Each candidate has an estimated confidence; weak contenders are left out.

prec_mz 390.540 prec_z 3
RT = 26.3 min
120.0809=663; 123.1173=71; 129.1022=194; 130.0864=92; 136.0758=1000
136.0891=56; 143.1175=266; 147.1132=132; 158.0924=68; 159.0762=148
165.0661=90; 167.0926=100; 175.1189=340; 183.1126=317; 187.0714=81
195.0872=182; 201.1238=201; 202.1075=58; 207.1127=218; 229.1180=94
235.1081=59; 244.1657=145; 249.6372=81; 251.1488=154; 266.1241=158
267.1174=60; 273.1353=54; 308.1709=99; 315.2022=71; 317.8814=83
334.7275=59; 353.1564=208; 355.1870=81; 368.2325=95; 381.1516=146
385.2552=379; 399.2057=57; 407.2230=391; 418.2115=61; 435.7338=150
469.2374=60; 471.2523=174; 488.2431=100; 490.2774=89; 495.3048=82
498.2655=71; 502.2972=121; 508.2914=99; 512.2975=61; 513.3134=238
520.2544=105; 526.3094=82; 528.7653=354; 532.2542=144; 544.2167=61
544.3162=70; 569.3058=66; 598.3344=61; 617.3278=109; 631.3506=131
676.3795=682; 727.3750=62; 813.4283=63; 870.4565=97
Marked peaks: y1 +R 175.12; y3 +PL 385.26; y4 +Q 513.31; y5 +Y 676.38; y6 +H 813.43; y6 2+ 407.22; y7 +G 870.46; y7 2+ 435.73; y8 2+ +A 471.25; y9 2+ +D 528.77; b2 +LD 229.12; y1-NH3 158.09; y3-NH3 368.23; y4-H2O 495.30; y9-NH3 2+ 520.25; a2 201.12; DA-CO internal 159.08; GH-CO internal 167.09; DA internal 187.07; GH internal 195.09; AGH internal 266.12; DAGH internal 381.15; imm Y 136.08
Sequence: LDAGHYQPLR
Confidence in the match: firm
Molecular formula: C52H80N16O15
Cleavages seen: 8 of 9
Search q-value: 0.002
Protein: 23S rRNA (guanine(745)-N(1))-methyltransferase (rlmA, P36999)
Location: 62-71
Peptide ends: one end was not made by the enzyme
Residues whose order the peaks leave open: P8-L9

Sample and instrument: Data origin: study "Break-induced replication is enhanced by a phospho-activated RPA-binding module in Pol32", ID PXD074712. Organisms in this study: Escherichia coli and Saccharomyces cerevisiae. Trx-Pol32 RBM kinase reactions were reduced with TCEP, alkylated with iodoacetamide, desalted, digested with trypsin, cleaned up on C18, with optional TiO2 phosphopeptide enrichment. nanoLC on PepMap Neo C18, Orbitrap Exploris 480 with FAIMS, DDA HCD. Experimental condition: material: recombinant Trx-Pol32 RBM (aa 248-264) fusion protein expressed in E. coli; treatment: in vitro kinase reaction with TAP-tagged Cdc5. Enzyme: trypsin. Acquisition details: instrument Orbitrap Exploris 480, fragmentation HCD.